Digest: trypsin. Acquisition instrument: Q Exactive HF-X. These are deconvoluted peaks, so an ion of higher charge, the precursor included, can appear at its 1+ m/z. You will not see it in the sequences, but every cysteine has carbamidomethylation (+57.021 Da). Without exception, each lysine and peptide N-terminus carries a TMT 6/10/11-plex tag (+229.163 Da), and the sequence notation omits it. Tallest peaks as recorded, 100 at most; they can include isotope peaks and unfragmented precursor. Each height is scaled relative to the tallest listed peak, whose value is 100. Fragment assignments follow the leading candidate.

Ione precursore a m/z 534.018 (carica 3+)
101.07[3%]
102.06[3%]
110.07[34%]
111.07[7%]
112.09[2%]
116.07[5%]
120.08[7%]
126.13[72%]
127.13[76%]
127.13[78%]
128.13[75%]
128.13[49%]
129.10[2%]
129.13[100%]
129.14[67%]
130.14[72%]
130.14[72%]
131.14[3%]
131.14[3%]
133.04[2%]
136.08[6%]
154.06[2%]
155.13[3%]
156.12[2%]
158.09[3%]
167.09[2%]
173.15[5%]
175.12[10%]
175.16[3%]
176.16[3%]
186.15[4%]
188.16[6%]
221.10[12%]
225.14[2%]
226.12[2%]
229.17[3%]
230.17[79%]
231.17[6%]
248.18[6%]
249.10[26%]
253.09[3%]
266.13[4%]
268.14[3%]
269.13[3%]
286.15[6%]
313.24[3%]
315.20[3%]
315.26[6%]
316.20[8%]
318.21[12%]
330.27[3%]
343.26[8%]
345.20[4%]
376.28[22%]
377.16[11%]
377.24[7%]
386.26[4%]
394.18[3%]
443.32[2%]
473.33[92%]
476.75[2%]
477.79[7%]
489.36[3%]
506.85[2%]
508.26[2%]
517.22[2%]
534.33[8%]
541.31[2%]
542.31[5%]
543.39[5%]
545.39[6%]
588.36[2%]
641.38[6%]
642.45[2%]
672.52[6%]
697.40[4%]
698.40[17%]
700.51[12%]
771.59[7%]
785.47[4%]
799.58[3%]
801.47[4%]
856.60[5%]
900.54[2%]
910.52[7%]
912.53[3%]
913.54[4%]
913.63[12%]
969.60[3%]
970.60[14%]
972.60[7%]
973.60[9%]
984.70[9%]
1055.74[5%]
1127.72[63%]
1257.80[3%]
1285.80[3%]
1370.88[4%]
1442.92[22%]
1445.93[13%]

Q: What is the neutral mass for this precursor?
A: Multiplying (m/z − 1.00728) by 3 gives a neutral mass of 1599.032 Da.

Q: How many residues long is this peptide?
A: Number of residues: 9.

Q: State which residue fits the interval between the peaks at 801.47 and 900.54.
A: Taking the difference yields 99.07, in agreement with valine (V), residue mass 99.07.

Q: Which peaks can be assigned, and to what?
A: reporter = 126.13; reporter = 127.13; reporter = 127.13; reporter = 128.13; reporter = 128.13; reporter = 129.13; reporter = 129.14; reporter = 130.14; reporter = 130.14; reporter = 131.14; reporter = 131.14; whole tag = 230.17; whole tag isotope = 231.17; a1 = 315.26; b1 = 343.26; y1 = 376.28; y2 = 473.33; b6 2+ = 506.85; y3 = 588.36; a2 = 672.52; b2 = 700.51; a3 = 771.59; b3 = 799.58; y6 = 801.47; b4 = 856.60; y7 = 900.54; b5 = 913.63; b7 = 1127.72; y8 = 1257.80

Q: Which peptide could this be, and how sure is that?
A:
1) LKVGGVDPK	0.99

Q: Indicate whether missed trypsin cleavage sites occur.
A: 1 (after K2).